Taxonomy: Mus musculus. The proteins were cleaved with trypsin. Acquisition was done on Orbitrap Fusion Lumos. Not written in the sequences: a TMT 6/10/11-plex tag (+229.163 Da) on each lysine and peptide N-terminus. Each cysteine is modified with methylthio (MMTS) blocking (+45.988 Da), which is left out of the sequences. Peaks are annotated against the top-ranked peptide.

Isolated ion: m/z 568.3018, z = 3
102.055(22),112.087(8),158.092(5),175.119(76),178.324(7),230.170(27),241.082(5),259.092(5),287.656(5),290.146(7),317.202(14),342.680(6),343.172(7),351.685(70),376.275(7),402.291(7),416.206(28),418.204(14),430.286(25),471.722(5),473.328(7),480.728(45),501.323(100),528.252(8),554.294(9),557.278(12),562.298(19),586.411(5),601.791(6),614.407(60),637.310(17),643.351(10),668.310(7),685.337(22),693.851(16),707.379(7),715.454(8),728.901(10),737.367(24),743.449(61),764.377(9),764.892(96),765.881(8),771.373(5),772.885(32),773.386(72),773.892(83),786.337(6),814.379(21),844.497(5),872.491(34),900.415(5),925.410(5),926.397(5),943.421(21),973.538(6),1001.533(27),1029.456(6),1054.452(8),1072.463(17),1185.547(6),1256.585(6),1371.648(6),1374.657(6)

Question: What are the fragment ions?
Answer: 175.12 [y_1 +R]; 290.15 [y_2 +D]; 418.20 [y_3 +Q]; 287.66 [y_4²⁺ +R]; 351.69 [y_5²⁺ +Q]; 416.21 [y_6²⁺ +E]; 480.73 [y_7²⁺ +E]; 601.79 [y_9²⁺ +LE]; 637.31 [y_10²⁺ +A]; 693.85 [y_11²⁺ +L]; 317.20 [b_1 +S]; 430.29 [b_2 +L]; 501.32 [b_3 +A]; 614.41 [b_4 +L]; 743.45 [b_5 +E]; 872.49 [b_6 +E]; 1001.53 [b_7 +E]; 643.35 [b_9²⁺ +QR]; 707.38 [b_10²⁺ +Q]; 764.89 [b_11²⁺ +D]; 158.09 [y_1-NH3]; 557.28 [y_4-NH3]; 685.34 [y_5-NH3]; 342.68 [y_5-H2O²⁺]; 343.17 [y_5-NH3²⁺]; 814.38 [y_6-NH3]; 943.42 [y_7-NH3]; 471.72 [y_7-H2O²⁺]; 1072.46 [y_8-NH3]; 1185.55 [y_9-NH3]; 1256.59 [y_10-NH3]; 402.29 [a_2]; 473.33 [a_3]; 586.41 [a_4]; 715.45 [a_5]; 844.50 [a_6]; 973.54 [a_7]; 562.30 [p-H2O³⁺]; 241.08 [internal EE-H2O]; 259.09 [internal EE]; 528.25 [internal QRQD]; 102.06 [Imm-E]; 112.09 [Imm-R-NH3]; 230.17 [cleaved tag]

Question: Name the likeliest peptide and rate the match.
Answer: SLALEEEQRQDR
ID confidence: confident

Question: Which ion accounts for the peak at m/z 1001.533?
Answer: The peak at m/z 1001.533 comes from b_7, that is, the first 7 residues (SLALEEE), charge 1+.

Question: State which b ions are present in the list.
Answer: b1, b2, b3, b4, b5, b6, b7, b9, b10 and b11.